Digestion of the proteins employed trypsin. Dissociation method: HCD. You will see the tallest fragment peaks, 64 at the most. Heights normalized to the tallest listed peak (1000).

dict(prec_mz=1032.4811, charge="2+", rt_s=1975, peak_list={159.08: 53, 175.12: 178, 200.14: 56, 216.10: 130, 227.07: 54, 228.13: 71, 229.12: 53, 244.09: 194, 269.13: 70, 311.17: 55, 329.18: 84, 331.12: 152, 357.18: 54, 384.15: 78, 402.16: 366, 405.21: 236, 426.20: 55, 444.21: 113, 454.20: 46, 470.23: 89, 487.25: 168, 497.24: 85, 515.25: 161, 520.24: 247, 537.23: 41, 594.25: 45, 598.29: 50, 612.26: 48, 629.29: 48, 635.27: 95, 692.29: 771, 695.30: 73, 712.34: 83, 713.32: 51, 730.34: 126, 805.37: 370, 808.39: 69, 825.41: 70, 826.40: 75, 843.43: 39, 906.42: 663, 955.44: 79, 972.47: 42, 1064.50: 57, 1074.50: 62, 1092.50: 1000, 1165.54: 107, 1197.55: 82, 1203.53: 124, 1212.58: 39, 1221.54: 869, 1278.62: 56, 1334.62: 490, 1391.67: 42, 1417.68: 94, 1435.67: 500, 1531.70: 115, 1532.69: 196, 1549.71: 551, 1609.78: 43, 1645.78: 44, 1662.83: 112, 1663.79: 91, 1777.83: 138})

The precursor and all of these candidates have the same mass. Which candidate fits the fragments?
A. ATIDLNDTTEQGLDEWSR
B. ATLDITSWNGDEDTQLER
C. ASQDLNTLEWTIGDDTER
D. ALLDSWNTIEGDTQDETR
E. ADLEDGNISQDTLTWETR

Candidate C: ASQDLNTLEWTIGDDTER. The number of matched b and y ions is 4 for A, 1 for B, 20 for C, 3 for D and 2 for E.

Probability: 99%
Peak assignments:
| m/z | ion |
|---|---|
| 175.12 | y1 |
| 405.21 | y3 |
| 520.24 | y4 |
| 635.27 | y5 |
| 692.29 | y6 |
| 805.37 | y7 |
| 906.42 | y8 |
| 1092.50 | y9 |
| 1221.54 | y10 |
| 1334.62 | y11 |
| 1435.67 | y12 |
| 1549.71 | y13 |
| 1777.83 | y15 |
| 159.08 | b2 |
| 402.16 | b4 |
| 515.25 | b5 |
| 629.29 | b6 |
| 730.34 | b7 |
| 843.43 | b8 |
| 972.47 | b9 |
| 1203.53 | y10-H2O |
| 1417.68 | y12-H2O |
| 1531.70 | y13-H2O |
| 1532.69 | y13-NH3 |
| 1645.78 | y14-NH3 |
| 269.13 | b3-H2O |
| 384.15 | b4-H2O |
| 497.24 | b5-H2O |
| 612.26 | b6-NH3 |
| 825.41 | b8-H2O |
| 826.40 | b8-NH3 |
| 955.44 | b9-NH3 |
| 487.25 | a5 |
| 200.14 | int LN-CO |
| 216.10 | int SQ |
| 228.13 | int LN |
| 229.12 | int DL |
| 244.09 | int QD |
| 311.17 | int LNT-H2O |
| 329.18 | int LNT |
| 331.12 | int SQD |
| 357.18 | int QDL |
| 444.21 | int SQDL |